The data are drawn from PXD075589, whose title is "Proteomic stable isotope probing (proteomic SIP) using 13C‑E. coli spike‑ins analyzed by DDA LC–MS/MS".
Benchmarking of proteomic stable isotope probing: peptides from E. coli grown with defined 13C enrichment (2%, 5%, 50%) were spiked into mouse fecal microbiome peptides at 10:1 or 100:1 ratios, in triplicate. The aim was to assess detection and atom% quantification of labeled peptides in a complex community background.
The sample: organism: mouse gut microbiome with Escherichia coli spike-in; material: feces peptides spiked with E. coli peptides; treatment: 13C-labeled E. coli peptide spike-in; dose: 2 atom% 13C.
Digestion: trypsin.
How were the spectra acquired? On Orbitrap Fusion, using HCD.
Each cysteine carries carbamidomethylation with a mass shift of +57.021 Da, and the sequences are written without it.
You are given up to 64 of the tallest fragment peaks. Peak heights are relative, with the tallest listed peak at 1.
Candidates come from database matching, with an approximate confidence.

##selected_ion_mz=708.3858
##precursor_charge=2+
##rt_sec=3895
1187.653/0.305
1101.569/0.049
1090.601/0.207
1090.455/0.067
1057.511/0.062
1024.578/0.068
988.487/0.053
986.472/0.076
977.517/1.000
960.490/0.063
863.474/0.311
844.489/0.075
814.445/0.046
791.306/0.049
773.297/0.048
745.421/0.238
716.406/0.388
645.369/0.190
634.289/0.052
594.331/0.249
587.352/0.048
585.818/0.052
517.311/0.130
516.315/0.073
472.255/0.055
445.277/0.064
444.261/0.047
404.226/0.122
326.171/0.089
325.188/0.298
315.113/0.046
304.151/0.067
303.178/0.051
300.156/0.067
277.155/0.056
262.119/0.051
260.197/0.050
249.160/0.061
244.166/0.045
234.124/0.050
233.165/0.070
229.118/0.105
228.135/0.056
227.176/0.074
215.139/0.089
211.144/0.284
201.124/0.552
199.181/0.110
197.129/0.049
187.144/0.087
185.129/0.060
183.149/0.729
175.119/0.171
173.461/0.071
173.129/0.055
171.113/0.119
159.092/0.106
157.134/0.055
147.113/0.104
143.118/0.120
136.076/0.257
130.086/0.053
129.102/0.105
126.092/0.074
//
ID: DIPINFAQLTQR
ID confidence: 99%
PTMs: none
Chemical formula: C63H102N18O19
Error: +0.1 ppm
Share of listed intensity explained: 66%
Cleavages seen: 10 of 11
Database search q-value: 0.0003
Measured neutral mass: 1414.757 Da
Labelled peaks: y1 = 175.12 | IP-28 internal = 183.15 | LT-28 internal = 187.14 | LT-18 internal = 197.13 | a2 = 201.12 | IP internal = 211.14 | LT internal = 215.14 | IN internal = 228.14 | b2 = 229.12 | NF-28 internal = 234.12 | NF internal = 262.12 | y2 = 303.18 | PIN internal = 325.19 | b3 = 326.17 | y3 = 404.23 | PINF internal = 472.26 | y4 = 517.31 | y10-17^2 = 585.82 | y10^2 = 594.33 | y5 = 645.37 | y6 = 716.41 | y7 = 863.47 | y8-17 = 960.49 | y8 = 977.52 | y9 = 1090.60 | y10 = 1187.65